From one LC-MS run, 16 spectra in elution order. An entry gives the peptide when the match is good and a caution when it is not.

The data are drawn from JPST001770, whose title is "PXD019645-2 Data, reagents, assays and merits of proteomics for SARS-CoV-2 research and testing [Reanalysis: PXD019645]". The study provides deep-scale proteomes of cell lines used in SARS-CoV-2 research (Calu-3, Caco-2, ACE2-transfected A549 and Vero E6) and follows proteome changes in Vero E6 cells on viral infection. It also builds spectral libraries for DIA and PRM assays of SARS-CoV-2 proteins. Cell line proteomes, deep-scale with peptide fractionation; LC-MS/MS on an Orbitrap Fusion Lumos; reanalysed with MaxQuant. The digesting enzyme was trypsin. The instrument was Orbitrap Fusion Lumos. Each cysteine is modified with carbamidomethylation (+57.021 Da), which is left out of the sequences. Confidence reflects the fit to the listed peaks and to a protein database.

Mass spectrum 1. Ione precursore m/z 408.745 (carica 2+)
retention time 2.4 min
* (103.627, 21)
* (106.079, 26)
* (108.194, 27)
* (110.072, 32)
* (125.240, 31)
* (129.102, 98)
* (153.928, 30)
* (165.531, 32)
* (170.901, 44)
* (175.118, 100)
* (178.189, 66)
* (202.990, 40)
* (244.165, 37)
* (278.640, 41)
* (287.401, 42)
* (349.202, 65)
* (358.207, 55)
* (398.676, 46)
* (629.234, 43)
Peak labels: no assignments
Matches: no reliable match

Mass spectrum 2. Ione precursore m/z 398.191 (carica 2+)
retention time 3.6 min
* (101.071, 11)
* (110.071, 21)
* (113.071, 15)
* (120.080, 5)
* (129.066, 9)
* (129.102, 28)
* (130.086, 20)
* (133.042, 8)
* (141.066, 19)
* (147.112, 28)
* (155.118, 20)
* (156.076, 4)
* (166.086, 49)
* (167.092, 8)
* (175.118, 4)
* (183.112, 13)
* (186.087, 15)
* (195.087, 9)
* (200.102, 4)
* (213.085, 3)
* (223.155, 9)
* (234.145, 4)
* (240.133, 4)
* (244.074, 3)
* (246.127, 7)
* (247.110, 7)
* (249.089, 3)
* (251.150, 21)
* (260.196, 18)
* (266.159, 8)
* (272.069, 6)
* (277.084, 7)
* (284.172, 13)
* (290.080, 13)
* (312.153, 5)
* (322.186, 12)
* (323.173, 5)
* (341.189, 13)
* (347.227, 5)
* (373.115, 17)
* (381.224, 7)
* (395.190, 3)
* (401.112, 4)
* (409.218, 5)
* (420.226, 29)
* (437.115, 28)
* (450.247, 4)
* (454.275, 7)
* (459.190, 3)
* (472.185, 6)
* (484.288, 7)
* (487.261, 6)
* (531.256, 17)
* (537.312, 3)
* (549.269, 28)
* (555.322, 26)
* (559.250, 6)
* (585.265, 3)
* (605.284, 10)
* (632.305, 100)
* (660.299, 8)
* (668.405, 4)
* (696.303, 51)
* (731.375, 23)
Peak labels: no assignments
Matches: no peptide assigned

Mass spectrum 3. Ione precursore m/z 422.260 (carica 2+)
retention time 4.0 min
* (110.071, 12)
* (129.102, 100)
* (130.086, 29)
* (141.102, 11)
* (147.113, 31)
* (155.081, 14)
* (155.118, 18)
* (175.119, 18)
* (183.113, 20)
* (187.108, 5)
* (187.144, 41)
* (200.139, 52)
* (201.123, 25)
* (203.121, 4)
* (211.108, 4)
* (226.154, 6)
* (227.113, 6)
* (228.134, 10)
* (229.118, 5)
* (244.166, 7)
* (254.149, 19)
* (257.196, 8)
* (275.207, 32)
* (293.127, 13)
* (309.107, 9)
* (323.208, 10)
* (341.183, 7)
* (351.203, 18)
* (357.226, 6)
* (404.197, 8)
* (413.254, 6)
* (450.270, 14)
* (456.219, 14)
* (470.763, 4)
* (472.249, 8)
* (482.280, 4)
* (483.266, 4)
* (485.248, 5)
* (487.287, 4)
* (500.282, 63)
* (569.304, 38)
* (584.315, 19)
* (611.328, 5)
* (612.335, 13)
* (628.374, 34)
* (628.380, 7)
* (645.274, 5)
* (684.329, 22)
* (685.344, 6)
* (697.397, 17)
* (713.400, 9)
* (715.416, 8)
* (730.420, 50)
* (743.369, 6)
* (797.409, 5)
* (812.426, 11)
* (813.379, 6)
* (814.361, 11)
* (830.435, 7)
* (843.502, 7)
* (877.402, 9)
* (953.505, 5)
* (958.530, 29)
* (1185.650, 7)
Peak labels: 129.102: y1-H2O, 147.113: y1, 130.086: y1-NH3, 697.397: b6, 257.196: b2, 715.416: y6, 244.166: y2, 226.154: y2-H2O, 413.254: p-H2O^2+
Matches:
1. KKPVM(ox)PK, very low
2. KPVM(ox)PKK, very low
3. LNNLNKK, very low
More than one sequence is compatible with the scan.

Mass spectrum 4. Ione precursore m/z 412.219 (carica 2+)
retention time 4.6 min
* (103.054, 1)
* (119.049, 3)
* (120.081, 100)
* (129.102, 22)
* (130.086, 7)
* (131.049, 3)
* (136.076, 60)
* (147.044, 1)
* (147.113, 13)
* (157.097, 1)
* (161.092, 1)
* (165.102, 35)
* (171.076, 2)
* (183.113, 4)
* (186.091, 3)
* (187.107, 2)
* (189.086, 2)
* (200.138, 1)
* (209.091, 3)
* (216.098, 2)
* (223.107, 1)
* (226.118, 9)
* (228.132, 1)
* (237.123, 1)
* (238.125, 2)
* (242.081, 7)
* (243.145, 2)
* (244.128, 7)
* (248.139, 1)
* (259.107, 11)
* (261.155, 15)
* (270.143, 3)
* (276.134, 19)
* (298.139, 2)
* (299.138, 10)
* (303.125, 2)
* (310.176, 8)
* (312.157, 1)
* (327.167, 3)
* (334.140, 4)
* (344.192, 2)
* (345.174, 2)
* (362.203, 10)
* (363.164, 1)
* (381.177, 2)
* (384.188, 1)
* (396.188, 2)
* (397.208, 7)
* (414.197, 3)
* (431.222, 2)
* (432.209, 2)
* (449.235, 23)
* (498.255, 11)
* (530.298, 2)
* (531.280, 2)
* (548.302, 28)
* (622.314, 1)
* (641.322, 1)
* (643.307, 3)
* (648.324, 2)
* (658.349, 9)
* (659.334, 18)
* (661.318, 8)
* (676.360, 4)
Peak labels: 120.081: immonium F, 548.302: y5, 449.235: y4, 129.102: y1-H2O, 276.134: b2, 659.334: y6-NH3, 261.155: y2, 147.113: y1, 259.107: b2-NH3, 362.203: y3, 658.349: y6-H2O, 130.086: y1-NH3, 244.128: y2-NH3, 676.360: y6, 216.098: internal TN, 530.298: y5-H2O, 189.086: internal ST, 171.076: internal ST-H2O, 187.107: internal VS, 431.222: y4-H2O, 345.174: y3-NH3, 243.145: y2-H2O, 344.192: y3-H2O, 432.209: y4-NH3, 531.280: y5-NH3, 200.138: internal QV-CO, 248.139: a2, 228.132: internal QV, 161.092: internal ST-CO
Matches:
1. FQVSTNK, very high
Explained intensity: 60%; Cleavages seen: 6 of 6

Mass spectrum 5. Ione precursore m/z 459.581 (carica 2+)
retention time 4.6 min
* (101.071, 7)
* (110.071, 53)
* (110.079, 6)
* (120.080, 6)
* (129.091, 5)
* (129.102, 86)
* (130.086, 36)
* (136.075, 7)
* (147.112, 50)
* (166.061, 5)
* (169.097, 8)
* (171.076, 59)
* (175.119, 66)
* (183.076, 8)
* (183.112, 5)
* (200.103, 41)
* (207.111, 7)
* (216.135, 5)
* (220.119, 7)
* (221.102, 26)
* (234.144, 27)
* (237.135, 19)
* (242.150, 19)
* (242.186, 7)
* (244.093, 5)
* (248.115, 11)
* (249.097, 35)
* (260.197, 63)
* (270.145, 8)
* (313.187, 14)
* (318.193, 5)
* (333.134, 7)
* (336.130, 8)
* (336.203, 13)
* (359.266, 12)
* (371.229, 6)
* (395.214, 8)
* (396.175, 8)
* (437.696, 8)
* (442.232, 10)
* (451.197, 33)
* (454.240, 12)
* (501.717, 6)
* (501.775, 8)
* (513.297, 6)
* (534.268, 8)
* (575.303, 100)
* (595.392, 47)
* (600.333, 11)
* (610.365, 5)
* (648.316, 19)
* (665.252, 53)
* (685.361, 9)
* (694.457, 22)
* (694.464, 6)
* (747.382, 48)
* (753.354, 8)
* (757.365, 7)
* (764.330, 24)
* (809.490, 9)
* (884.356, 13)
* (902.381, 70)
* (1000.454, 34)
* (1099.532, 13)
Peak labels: no assignments
Matches: none found

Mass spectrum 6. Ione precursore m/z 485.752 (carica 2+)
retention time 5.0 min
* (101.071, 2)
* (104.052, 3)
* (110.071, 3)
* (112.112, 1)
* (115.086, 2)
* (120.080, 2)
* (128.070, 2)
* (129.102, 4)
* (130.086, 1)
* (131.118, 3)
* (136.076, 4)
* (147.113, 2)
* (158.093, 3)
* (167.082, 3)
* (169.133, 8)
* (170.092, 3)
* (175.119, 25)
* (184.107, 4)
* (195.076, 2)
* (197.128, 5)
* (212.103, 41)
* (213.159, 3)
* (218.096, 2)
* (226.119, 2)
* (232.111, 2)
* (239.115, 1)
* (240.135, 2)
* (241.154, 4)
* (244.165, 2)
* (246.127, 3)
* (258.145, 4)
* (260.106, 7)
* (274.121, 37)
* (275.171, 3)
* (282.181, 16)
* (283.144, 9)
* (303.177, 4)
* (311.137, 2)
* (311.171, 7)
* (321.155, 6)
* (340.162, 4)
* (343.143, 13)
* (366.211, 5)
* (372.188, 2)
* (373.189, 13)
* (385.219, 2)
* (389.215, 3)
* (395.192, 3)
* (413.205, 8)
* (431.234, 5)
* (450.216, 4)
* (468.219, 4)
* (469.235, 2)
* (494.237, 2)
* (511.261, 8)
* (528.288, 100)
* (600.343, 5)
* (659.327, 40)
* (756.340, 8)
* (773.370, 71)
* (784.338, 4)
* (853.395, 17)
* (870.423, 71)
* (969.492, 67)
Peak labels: no assignments
Matches: no reliable match
A peptide near this m/z would explain some peaks: VPNMPQQR/2 at m/z 485.25, with 175.119: y1, 197.128: b2, 303.177: y2, 311.171: b3, 431.234: y3, 528.288: y4, 659.327: y5, 773.370: y6, 870.423: y7

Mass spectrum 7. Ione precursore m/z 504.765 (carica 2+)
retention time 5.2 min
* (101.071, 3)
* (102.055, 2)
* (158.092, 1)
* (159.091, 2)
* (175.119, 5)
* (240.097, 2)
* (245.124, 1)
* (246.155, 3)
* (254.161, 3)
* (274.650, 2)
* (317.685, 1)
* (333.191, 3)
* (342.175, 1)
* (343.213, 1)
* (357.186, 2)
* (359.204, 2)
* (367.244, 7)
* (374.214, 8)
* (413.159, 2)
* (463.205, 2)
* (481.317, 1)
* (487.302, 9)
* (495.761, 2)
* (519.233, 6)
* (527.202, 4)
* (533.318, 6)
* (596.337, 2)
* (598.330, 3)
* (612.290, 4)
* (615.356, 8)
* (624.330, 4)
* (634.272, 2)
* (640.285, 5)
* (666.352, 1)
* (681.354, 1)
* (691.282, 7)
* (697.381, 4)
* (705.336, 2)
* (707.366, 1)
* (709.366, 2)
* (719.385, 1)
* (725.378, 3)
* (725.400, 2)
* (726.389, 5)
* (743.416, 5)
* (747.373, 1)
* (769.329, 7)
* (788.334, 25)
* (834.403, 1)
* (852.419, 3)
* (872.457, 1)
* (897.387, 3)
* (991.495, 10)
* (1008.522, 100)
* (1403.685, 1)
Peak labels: 1008.522: p, 175.119: y1, 852.419: y8, 102.055: immonium E, 495.761: p-H2O^2+, 834.403: b8, 245.124: y2-NH3, 747.373: b7, 158.092: y1-NH3, 666.352: y6
Matches:
1. RGESFGISR, moderate

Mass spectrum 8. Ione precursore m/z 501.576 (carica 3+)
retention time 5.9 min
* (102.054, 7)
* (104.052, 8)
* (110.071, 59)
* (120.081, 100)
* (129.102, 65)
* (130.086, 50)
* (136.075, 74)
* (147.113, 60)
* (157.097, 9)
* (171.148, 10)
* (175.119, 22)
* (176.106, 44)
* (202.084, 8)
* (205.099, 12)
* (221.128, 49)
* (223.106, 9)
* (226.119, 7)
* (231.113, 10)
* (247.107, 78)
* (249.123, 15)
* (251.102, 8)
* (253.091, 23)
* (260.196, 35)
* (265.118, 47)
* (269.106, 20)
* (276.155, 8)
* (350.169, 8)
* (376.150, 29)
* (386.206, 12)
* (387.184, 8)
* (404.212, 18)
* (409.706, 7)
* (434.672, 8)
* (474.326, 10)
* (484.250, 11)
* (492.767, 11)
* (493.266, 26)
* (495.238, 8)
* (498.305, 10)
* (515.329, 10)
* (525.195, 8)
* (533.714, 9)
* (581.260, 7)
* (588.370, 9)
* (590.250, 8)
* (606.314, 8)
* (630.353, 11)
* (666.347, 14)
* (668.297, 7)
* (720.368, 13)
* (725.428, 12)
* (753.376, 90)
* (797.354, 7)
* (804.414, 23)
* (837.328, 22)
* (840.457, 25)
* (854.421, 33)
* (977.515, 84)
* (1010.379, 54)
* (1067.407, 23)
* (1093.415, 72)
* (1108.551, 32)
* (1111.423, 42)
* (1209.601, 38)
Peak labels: no assignments
Matches: unknown

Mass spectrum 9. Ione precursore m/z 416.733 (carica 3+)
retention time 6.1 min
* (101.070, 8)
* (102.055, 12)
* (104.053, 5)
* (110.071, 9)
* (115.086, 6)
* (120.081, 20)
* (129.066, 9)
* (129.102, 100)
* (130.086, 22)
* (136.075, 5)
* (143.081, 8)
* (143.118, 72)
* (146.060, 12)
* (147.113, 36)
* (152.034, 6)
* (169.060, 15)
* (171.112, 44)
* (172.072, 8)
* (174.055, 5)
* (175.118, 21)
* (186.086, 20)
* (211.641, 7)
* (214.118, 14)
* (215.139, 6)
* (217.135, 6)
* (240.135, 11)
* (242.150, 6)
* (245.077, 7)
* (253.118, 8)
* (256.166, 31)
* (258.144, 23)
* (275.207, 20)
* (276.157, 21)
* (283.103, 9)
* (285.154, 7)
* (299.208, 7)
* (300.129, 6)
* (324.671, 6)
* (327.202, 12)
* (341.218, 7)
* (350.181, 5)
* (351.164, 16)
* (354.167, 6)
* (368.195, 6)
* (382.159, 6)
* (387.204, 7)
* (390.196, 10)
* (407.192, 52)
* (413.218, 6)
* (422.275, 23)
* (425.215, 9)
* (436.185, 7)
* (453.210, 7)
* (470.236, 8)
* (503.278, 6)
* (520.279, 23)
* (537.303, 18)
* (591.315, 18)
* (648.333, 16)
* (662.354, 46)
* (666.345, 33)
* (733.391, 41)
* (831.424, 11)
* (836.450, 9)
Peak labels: no assignments
Matches: none found

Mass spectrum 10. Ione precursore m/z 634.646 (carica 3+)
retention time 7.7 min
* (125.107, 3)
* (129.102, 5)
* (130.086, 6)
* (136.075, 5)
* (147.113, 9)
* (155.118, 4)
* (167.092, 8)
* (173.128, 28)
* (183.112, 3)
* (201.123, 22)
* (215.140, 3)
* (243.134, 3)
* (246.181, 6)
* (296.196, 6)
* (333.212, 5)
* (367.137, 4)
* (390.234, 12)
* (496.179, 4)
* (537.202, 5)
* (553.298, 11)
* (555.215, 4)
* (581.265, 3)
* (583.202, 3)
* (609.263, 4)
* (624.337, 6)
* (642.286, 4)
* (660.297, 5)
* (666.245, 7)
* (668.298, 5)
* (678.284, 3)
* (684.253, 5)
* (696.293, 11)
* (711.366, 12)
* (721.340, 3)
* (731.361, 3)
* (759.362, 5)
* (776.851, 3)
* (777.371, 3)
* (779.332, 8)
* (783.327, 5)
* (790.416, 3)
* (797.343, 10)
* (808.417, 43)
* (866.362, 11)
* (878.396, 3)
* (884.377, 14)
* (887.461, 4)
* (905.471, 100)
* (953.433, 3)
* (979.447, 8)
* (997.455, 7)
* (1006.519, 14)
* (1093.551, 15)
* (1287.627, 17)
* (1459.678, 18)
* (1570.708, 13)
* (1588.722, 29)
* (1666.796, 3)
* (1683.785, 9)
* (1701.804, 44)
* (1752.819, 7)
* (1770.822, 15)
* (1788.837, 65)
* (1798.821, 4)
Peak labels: no assignments
Matches: no peptide assigned

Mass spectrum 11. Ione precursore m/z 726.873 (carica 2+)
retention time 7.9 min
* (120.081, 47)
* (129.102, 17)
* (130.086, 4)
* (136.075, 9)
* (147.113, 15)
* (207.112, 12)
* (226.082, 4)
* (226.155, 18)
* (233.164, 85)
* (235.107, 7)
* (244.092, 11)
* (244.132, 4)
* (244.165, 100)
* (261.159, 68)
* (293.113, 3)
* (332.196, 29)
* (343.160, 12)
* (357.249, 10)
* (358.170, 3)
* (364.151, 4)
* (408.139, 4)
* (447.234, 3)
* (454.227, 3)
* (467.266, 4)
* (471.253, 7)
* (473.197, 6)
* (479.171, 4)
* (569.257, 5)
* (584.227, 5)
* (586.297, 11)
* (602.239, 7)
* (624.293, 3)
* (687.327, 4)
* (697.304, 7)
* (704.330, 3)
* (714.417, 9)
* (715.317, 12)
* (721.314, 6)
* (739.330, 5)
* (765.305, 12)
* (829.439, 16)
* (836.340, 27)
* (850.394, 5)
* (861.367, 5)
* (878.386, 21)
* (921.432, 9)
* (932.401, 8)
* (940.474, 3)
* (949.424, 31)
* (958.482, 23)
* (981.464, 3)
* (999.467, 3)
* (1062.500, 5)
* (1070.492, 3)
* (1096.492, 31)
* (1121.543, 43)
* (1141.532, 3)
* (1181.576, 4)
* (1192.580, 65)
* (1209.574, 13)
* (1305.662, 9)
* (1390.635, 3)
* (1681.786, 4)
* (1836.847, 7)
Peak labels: no assignments
Matches: unidentified

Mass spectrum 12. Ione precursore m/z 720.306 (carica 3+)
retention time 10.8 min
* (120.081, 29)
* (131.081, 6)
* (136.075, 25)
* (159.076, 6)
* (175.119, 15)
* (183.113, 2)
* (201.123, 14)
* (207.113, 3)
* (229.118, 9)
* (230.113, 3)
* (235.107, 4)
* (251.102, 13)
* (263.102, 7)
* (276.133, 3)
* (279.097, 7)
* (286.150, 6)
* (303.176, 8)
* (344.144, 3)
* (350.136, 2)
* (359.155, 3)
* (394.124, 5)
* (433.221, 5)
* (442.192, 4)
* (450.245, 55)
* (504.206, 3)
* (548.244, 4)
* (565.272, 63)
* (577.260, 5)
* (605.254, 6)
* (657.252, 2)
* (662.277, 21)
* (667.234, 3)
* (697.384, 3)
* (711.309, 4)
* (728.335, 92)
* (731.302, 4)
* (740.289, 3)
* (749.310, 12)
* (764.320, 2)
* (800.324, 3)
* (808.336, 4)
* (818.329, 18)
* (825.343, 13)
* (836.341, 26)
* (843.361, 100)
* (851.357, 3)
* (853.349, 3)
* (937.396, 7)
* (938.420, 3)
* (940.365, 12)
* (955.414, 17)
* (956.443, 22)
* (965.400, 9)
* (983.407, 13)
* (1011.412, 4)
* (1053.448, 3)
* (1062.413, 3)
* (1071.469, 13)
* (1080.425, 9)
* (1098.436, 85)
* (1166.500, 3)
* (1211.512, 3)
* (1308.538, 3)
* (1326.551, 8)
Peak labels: no assignments
Matches: unassigned

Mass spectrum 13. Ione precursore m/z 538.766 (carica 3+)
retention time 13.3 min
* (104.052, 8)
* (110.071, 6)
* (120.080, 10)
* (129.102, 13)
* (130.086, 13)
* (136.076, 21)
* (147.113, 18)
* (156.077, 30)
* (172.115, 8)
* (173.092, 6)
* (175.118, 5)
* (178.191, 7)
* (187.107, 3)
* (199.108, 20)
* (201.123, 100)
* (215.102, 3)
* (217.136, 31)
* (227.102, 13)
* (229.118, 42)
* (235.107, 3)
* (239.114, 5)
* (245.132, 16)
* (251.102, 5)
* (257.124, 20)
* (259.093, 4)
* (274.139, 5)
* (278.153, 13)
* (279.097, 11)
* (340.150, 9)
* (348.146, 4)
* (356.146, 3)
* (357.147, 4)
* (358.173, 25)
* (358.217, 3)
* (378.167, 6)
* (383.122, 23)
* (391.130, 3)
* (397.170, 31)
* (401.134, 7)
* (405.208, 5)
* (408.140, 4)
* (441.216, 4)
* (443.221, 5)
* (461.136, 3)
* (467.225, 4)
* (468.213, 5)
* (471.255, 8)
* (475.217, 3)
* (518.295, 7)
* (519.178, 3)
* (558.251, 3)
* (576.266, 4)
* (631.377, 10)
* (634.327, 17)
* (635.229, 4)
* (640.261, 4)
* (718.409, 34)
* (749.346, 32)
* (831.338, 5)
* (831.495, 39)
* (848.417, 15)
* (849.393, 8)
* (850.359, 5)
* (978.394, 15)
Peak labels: no assignments
Matches: no peptide assigned

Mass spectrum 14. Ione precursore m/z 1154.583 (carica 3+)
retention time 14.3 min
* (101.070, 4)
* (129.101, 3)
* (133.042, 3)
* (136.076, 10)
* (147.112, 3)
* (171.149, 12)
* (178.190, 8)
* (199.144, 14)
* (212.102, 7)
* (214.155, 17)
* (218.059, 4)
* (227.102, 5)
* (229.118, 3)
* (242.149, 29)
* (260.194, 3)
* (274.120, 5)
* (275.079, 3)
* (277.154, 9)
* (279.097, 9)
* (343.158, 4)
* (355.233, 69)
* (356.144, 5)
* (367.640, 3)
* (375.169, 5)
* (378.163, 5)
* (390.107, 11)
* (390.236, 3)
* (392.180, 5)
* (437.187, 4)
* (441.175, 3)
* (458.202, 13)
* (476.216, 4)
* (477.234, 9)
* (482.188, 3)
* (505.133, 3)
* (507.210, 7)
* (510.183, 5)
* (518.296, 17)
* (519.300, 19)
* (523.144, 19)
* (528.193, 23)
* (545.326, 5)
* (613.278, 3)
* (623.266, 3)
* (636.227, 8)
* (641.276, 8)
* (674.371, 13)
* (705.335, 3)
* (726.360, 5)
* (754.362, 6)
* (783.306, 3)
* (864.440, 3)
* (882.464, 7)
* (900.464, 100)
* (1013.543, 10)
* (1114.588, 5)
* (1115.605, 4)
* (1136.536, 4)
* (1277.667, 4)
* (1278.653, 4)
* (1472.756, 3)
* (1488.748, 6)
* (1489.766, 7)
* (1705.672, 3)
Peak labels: no assignments
Matches: not identified

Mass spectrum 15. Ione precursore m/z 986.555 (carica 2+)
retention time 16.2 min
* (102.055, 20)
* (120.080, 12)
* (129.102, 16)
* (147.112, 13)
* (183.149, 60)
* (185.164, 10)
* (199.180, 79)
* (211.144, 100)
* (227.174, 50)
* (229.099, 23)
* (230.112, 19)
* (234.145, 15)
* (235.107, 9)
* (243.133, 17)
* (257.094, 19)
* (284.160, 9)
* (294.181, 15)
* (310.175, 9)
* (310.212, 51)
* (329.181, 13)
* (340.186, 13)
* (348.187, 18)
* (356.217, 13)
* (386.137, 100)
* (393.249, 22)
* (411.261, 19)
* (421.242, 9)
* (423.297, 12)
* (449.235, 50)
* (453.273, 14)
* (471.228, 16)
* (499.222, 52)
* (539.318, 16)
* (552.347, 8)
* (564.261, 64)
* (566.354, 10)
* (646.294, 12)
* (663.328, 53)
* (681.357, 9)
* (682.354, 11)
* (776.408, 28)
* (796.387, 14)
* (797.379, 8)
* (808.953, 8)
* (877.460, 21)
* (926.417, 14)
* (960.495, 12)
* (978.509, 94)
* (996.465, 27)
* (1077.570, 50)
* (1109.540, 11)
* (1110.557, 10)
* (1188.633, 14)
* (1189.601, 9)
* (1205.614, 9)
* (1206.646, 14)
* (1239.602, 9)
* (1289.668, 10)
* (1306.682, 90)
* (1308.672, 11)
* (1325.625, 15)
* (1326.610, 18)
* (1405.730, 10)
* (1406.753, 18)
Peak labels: no assignments
Matches: unidentified

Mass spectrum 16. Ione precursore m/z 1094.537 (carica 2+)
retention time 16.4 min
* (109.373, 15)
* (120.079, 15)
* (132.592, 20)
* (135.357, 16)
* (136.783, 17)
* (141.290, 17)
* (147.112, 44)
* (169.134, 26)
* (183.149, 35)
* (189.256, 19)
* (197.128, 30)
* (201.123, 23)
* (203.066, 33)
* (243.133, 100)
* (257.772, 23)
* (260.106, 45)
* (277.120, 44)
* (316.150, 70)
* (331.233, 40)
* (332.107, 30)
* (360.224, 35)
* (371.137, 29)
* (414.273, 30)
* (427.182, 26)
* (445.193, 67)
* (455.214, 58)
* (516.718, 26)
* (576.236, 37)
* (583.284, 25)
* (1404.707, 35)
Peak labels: no assignments
Matches: no reliable match